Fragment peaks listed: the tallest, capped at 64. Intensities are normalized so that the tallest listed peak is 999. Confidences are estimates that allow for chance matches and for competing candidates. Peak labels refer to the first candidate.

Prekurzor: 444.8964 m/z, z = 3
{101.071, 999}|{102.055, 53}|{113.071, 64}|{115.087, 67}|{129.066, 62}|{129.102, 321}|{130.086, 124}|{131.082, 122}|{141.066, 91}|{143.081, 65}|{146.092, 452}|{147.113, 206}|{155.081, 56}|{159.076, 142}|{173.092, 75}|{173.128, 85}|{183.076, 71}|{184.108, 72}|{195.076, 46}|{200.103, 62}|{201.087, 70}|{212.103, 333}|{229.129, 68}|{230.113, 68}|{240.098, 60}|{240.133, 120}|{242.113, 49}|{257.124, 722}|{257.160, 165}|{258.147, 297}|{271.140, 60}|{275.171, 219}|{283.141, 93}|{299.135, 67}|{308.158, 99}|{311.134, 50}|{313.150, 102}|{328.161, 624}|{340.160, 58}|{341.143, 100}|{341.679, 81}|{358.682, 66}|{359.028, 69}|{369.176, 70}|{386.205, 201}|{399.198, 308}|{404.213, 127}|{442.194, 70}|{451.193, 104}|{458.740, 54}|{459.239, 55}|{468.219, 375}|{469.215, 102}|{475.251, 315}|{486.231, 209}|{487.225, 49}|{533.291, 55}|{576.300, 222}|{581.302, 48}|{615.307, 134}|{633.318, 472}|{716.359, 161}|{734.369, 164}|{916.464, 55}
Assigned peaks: 147.113 (y1), 275.171 (y2), 404.213 (y3), 475.251 (y4), 576.300 (y5), 633.318 (y6), 734.369 (y7), 129.066 (b1), 257.124 (b2), 328.161 (b3), 399.198 (b4), 486.231 (b5), 129.102 (y1-H2O), 130.086 (y1-NH3), 257.160 (y2-H2O), 258.147 (y2-NH3), 386.205 (y3-H2O), 615.307 (y6-H2O), 308.158 (y6-H2O^2+), 716.359 (y7-H2O), 358.682 (y7-H2O^2+), 458.740 (y9-H2O^2+), 240.098 (b2-NH3), 311.134 (b3-NH3), 468.219 (b5-H2O), 581.302 (b6-H2O), 101.071 (a1), 229.129 (a2), 115.087 (int(AA-CO)), 131.082 (int(AS-CO)), 141.066 (int(AS-H2O)), 143.081 (int(AA)), 155.081 (int(TA-H2O)), 159.076 (int(AS)), 173.092 (int(TA)), 183.076 (int(AE-H2O)), 200.103 (int(QA)), 201.087 (int(AE)), 212.103 (int(AAS-H2O)), 230.113 (int(AAS)), 271.140 (int(QAA)), 102.055 (imm(E)), 459.239 (y9-H2O^2+ 13C)
Sequence: (+57.02)-AQAASLTGTAEQK (prob. 90%)
Formula: C54H93N17O22; Monoisotopic mass: 1331.6681 Da; Error: -0.6 ppm; Bonds covered: 12 of 12; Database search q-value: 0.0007; Observed mass: 1331.667 Da

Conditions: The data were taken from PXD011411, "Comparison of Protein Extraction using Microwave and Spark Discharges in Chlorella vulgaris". Source organism: Chlorella vulgaris. Sample details: material: whole cells; treatment: spark discharge; extract: pellet; time: directly processed. The peptides come from proteins digested with trypsin. Mass spectrometer: Q Exactive. Fragmentation method: HCD.